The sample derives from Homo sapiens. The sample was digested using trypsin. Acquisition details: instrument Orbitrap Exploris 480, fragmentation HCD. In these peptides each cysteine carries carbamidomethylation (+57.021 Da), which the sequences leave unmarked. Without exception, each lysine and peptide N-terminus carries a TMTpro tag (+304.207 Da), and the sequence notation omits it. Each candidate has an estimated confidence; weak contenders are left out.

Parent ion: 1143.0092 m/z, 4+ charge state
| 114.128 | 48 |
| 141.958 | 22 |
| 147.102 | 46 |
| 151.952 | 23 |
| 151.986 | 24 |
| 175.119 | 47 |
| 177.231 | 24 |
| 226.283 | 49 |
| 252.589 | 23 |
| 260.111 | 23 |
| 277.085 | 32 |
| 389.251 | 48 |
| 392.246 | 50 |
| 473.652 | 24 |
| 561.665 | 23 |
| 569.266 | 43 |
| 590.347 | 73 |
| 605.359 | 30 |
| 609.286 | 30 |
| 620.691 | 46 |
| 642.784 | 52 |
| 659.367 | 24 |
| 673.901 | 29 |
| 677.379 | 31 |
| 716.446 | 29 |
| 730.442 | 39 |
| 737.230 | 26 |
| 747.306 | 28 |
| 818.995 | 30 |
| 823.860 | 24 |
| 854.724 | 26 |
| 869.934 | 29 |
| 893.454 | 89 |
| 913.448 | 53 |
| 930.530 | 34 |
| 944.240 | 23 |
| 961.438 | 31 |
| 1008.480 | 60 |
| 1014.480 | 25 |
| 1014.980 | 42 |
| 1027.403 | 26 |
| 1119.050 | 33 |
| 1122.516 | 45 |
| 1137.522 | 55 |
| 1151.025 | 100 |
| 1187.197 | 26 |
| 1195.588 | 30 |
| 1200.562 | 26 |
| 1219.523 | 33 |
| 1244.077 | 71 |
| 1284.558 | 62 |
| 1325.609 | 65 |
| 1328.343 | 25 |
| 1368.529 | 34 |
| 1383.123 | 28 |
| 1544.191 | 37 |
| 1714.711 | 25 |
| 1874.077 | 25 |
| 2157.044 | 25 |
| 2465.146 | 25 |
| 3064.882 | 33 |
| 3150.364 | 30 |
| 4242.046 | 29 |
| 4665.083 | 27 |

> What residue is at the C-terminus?
Arginine, R.

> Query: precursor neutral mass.
Applying (m/z − 1.00728) × 4 yields 4568.008 Da.

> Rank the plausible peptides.
SPTSSEDEM(ox)AQSFSDYSVGSESDSSKEETIY(ph)DTIR
Match confidence: confident

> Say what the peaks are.
| m/z | ion |
|---|---|
| 175.119 | y1 |
| 389.251 | y3 |
| 747.306 | y5 |
| 961.438 | y7 |
| 1219.523 | y9 |
| 869.934 | y11++ |
| 913.448 | y12++ |
| 1014.480 | y14++ |
| 1122.516 | y16++ |
| 1151.025 | y17++ |
| 1200.562 | y18++ |
| 1244.077 | y19++ |
| 1325.609 | y20++ |
| 1383.123 | y21++ |
| 392.246 | b1 |
| 590.347 | b3 |
| 677.379 | b4 |
| 893.454 | b6 |
| 1008.480 | b7 |
| 1137.522 | b8 |
| 1284.558 | b9 |
| 659.367 | b4-H2O |
| 277.085 | internal-EM(ox) |
| 1014.980 | y14++ iso1 |

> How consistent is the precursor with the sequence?
Against the calculated m/z of 1143.0093, the error is -0.1 ppm.

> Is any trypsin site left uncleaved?
1 left uncut: after K26.

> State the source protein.
SH3 and multiple ankyrin repeat domains protein 2 (SHANK2, Q9UPX8), residues 4 to 38.

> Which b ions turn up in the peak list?
b1, b3, b4, b6, b7, b8 and b9.